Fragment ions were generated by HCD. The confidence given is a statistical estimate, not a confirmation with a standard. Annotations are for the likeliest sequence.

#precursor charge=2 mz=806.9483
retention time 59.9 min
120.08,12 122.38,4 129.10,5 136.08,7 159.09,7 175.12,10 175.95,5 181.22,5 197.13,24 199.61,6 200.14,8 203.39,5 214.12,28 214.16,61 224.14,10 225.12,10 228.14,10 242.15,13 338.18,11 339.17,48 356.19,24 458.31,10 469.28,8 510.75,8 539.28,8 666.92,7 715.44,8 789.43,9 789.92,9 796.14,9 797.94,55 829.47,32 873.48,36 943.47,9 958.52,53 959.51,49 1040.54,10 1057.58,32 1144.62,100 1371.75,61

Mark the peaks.
y10 (1144.62), a2 (214.16), y12 (1371.75), p-H2O(2+) (797.94), y8 (958.52), b3-NH3 (339.17), y7 (829.47), y9 (1057.58), b3 (356.19), b2 (242.15), b3-H2O (338.18), y1 (175.12), int. IN (228.14), y4 (458.31), b2-H2O (224.14), b2-NH3 (225.12), int. IN-CO (200.14), b4 (469.28), b5-NH3 (539.28), immonium W (159.09)

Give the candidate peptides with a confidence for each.
QINLSVENAWGILR
Conf.: confident